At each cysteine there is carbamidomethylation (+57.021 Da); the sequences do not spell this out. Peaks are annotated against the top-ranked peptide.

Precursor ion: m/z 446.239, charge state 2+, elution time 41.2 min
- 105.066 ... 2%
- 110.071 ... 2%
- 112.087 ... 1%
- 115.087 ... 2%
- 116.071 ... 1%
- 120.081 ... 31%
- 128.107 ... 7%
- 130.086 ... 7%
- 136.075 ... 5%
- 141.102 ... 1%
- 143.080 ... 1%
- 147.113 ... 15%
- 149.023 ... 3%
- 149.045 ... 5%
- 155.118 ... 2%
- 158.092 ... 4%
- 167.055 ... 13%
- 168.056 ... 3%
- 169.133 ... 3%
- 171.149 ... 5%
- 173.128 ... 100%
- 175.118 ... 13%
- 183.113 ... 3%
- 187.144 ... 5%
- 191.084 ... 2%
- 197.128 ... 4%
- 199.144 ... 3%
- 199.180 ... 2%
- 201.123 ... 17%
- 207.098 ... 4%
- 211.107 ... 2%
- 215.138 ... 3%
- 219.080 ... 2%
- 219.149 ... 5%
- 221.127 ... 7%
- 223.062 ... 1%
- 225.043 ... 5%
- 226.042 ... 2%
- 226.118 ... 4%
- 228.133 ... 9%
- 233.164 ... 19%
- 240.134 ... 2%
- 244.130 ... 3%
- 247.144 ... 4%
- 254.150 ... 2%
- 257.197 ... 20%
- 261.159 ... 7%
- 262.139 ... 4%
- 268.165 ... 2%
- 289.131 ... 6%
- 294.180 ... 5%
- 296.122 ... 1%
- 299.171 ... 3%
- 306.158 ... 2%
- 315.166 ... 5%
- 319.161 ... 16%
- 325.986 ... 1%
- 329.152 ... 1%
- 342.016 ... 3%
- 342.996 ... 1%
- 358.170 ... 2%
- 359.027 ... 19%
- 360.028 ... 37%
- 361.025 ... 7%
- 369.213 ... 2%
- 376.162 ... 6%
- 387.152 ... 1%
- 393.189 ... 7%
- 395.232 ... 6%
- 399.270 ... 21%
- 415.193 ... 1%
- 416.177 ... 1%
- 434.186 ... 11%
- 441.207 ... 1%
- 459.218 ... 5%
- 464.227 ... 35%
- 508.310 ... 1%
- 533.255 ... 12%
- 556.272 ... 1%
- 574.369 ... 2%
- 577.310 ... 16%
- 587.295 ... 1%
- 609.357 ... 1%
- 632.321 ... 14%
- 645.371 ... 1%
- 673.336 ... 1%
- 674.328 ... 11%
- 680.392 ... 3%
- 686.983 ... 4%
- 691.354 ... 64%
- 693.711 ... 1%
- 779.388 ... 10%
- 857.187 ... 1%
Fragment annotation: 175.12: y1 +R; 306.16: y2 +M; 393.19: y3 +S; 464.23: y4 +A; 577.31: y5 +I; 691.35: y6 +N; 201.12: b2 +SI; 315.17: b3 +N; 158.09: y1-NH3; 289.13: y2-NH3; 376.16: y3-NH3; 673.34: y6-H2O; 674.33: y6-NH3; 183.11: b2-H2O; 173.13: a2; 191.08: int SM-CO; 219.08: int SM; 228.13: int IN; 299.17: int NIA; 112.09: immonium R-NH3
Sequences that fit:
1. SINIASMR 0.99
Mods: none
Molecular formula: C36H66N12O12S
Calculated monoisotopic mass: 890.4644 Da
Explained intensity: 43%
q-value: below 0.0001
Source protein: Phospholipid/glycerol acyltransferase domain-containing protein (HMPREF9195_00819, A0AA87TFA3)
Precursor neutral mass: 890.463 Da
Probably co-isolated: NDKTPVATITFK (3+), giving 147.11: y1; 294.18: y2; 358.17: b3; 459.22: b4; 508.31: y4; 556.27: b5; 609.36: y5; 680.39: y6

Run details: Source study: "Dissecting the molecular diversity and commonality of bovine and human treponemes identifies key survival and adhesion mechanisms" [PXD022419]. Sample conditions: material: cell pellet. Cleaved with trypsin. Data acquired on Q Exactive.